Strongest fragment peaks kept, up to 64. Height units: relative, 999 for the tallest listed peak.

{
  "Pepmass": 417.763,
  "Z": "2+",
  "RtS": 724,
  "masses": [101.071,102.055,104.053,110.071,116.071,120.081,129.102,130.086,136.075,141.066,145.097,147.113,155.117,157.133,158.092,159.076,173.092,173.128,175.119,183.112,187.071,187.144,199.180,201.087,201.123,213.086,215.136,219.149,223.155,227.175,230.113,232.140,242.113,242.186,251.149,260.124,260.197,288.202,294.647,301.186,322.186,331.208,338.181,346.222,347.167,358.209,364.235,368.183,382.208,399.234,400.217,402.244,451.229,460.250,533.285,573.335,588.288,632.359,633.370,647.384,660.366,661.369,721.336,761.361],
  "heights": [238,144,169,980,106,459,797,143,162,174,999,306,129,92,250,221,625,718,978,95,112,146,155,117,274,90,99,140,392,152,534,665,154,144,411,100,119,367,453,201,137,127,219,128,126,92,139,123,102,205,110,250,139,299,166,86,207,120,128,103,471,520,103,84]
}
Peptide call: no reliable match
Measured neutral mass: 833.511 Da

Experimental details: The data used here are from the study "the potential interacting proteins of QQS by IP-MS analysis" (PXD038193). Sampled organism(s): Arabidopsis thaliana. Experimental condition: material: anthers; time: flower stage 12-15; genotype: QQS overexpression (35S:QQS-Flag); extract: anti-FLAG immunoprecipitation. The enzyme used for digestion was trypsin. Mass spectrometer: LTQ. Fragmentation method: HCD.